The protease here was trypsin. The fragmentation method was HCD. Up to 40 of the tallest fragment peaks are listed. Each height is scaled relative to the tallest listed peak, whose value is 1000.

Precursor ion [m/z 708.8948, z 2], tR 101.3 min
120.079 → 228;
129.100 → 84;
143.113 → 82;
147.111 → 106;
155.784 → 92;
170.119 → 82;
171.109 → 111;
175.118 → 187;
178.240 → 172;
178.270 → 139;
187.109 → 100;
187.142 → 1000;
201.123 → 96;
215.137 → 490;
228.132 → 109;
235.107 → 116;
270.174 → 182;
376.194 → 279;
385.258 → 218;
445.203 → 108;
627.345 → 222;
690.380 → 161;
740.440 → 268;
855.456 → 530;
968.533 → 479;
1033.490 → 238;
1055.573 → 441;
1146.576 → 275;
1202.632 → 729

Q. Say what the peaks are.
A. 175.118 [y1 +R], 385.258 [y3 +PL], 627.345 [y5 +NQ], 740.440 [y6 +L], 855.456 [y7 +D], 968.533 [y8 +L], 1055.573 [y9 +S], 1202.632 [y10 +F], 215.137 [b2 +TI], 187.142 [a2], 201.123 [int. SL], 228.132 [int. LN], 235.107 [int. FS], 120.079 [F immonium]

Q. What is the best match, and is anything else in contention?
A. TIFSLDLNQPLR (confidence 99%)